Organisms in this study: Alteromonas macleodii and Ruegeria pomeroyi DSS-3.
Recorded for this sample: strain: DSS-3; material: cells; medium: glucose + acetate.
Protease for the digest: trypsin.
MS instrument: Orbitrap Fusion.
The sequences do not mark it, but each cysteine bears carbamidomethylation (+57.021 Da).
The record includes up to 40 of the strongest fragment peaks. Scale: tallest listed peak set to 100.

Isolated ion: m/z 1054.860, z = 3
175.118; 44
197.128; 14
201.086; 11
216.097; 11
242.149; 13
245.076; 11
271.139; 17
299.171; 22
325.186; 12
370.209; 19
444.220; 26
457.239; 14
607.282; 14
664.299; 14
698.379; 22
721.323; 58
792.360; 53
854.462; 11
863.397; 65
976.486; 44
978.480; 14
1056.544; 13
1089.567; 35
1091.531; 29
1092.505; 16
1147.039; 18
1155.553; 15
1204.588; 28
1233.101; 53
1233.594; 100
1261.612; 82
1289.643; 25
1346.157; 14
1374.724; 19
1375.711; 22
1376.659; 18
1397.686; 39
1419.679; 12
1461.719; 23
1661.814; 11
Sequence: AAVGASQIGVQGIDELEQIGDLLAAGGYGPDR plus a sodium ion in place of a proton (+21.982 Da), site not determined
Match probability: 0.90
Protein match: Histidine--tRNA ligase (hisS, Q5LVN3)
Protein positions: 264-295
Organism: Ruegeria pomeroyi
Neutral mass: 3161.558 Da
What each peak is: {"y1": 175.118, "int. SQ": 216.097, "b3": 242.149, "b4": 299.171, "b5": 370.209, "y4": 444.220, "b6": 457.239, "y5": 607.282, "y6": 664.299, "b8": 698.379, "y7": 721.323, "y8": 792.360, "b10": 854.462, "y9": 863.397, "y10": 976.486, "y11": 1089.567, "y12": 1204.588, "y24++": 1233.101, "y24++ 13C": 1233.594, "y13": 1261.612, "b14": 1289.643}